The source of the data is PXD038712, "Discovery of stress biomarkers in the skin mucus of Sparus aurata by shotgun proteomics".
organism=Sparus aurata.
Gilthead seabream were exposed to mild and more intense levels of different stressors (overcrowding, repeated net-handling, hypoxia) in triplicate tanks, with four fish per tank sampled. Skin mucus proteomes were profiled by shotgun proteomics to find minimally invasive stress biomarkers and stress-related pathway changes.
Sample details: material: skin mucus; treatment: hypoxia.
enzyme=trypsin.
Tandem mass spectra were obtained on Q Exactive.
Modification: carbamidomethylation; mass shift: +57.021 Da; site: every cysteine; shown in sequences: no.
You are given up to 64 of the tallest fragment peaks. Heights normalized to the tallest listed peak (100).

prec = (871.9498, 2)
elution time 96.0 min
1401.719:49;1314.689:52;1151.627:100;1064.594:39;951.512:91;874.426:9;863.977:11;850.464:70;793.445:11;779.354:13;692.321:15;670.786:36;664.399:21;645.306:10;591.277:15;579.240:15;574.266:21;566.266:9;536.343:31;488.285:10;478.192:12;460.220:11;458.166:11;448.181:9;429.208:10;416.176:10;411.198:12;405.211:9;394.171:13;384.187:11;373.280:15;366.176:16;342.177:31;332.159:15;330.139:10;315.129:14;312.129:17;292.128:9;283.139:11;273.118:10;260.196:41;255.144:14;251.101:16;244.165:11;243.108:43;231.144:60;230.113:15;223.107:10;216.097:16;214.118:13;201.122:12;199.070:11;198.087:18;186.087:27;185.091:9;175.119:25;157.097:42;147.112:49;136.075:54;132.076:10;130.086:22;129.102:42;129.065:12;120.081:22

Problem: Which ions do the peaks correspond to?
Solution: 147.112: y1 +K; 260.196: y2 +L; 373.280: y3 +I; 536.343: y4 +Y; 664.399: y5 +Q; 793.445: y6 +E; 850.464: y7 +G; 951.512: y8 +T; 1064.594: y9 +L; 1151.627: y10 +S; 1314.689: y11 +Y; 1401.719: y12 +S; 157.097: b2 +VG; 214.118: b3 +G; 342.177: b4 +Q; 429.208: b5 +S; 130.086: y1-NH3; 411.198: b5-H2O; 129.102: a2; 186.087: int(GQ); 198.087: int(QS-H2O); 201.122: int(SL); 216.097: int(QS); 223.107: int(SY-CO); 243.108: int(GGQ); 251.101: int(SY); 273.118: int(GQS); 292.128: int(QY); 315.129: int(GEQ); 330.139: int(GGQS); 405.211: int(QYI); 416.176: int(TGEQ); 478.192: int(GEQY); 136.075: imm Y

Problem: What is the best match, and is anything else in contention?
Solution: VGGQSYSLTGEQYILK (prob. 0.99)

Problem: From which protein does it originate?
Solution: Cathepsin D (CTSD, A0A671WLC0), residues 328 to 343; the same sequence is also encoded elsewhere (other genes: 1).

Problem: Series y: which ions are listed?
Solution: y1, y2, y3, y4, y5, y6, y7, y8, y9, y10, y11 and y12.

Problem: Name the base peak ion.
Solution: m/z 1151.627 is due to y10, that is, the last 10 residues (SLTGEQYILK), charge 1+.